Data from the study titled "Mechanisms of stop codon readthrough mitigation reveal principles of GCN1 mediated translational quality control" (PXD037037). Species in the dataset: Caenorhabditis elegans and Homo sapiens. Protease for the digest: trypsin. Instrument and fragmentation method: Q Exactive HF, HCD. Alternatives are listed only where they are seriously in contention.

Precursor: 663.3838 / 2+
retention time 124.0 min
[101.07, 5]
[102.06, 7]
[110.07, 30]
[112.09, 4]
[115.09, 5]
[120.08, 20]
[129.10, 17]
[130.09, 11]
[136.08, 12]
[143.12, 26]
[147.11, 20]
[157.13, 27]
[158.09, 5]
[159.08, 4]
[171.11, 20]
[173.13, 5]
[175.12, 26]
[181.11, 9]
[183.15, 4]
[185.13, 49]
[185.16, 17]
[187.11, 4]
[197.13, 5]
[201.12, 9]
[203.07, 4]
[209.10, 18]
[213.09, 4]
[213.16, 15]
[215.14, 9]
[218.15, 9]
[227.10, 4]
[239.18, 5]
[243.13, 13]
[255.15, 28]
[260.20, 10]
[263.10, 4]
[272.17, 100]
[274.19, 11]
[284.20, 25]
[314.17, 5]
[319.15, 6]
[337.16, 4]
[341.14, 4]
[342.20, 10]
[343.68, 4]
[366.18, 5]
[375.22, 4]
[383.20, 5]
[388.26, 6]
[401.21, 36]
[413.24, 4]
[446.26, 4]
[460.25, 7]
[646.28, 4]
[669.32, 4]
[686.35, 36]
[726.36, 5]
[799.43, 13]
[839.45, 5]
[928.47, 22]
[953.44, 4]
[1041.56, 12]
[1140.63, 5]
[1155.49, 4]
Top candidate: HAQIFEIVGLAK - secure, 99%
Mods: none
Molecular formula: C62H100N16O16
Precursor mass error: +2.1 ppm
Matched intensity: 22%
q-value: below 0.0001
From protein: glutamate synthase (NADH) (CELE_W07E11.1, K8F7V7)
Neutral mass: 1324.753 Da
Peak identities: y1 147.11; y2 218.15; y4 388.26; b2 209.10; b3 337.16; b6 726.36; b7 839.45; y1-H2O 129.10; y1-NH3 130.09; y2-NH3 201.12; b3-H2O 319.15; a2 181.11; imm(Q) 101.07; imm(E) 102.06; imm(H) 110.07; imm(F) 120.08